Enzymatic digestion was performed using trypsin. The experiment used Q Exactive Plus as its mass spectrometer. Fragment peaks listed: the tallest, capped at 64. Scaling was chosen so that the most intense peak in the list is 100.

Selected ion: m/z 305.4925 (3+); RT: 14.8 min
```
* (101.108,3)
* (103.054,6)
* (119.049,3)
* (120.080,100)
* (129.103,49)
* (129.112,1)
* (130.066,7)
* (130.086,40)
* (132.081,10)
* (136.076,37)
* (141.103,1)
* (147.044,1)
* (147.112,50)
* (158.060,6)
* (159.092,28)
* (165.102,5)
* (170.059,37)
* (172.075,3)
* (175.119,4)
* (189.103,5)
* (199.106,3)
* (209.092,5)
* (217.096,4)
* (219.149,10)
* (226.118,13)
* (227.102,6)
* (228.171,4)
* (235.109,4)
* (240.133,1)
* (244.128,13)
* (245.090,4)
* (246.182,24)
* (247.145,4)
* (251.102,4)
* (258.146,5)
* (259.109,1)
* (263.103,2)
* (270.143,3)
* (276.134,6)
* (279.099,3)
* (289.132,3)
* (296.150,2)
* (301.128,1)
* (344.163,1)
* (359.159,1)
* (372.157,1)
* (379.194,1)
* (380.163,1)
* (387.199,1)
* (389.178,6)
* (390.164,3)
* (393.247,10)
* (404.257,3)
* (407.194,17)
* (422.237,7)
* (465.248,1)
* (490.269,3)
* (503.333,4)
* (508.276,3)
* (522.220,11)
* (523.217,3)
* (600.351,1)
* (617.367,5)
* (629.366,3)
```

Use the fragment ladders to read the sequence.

Precursor: m/z 305.4925; charge: 3+; neutral mass: 913.456 Da.

Series: y; read from: C-terminus; start: water plus a proton (19.018):
y1 147.112: +128.094 = K
y2 246.182: +99.070 = V
y3 393.247: +147.065 = F
y4 508.276: +115.029 = D
Final y -> MH+: 406.19 = residues left unassigned

b series from the N-terminal end, starting value H+ (1.007):
b2 244.128: +243.121 = a gap that may be D + K, or G + W, or R + S (this step gives no order)
b3 407.194: +163.066 = Y
b4 522.220: +115.026 = D
From the end of the b ladder to the whole peptide (MH+, less water): 374.23 = residues left unassigned

From these steps alone: [243.121]YDFVK.

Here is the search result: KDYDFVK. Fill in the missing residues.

243.121: KD, 243.122 by calculation
The peptide's calculated mass is 913.455 Da.

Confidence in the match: confident, 99%
Annotated peaks: 101.108 a1, 120.080 F immonium, 129.103 y1-H2O, 130.086 y1-NH3, 136.076 Y immonium, 147.112 y1, 219.149 internal FV-CO, 226.118 b2-H2O, 227.102 b2-NH3, 228.171 y2-H2O, 235.109 internal DF-CO, 244.128 b2, 246.182 y2, 247.145 internal FV, 251.102 internal DY-CO, 263.103 internal DF, 279.099 internal DY, 379.194 a3, 389.178 b3-H2O, 390.164 b3-NH3, 393.247 y3, 407.194 b3, 490.269 y4-H2O, 508.276 y4, 522.220 b4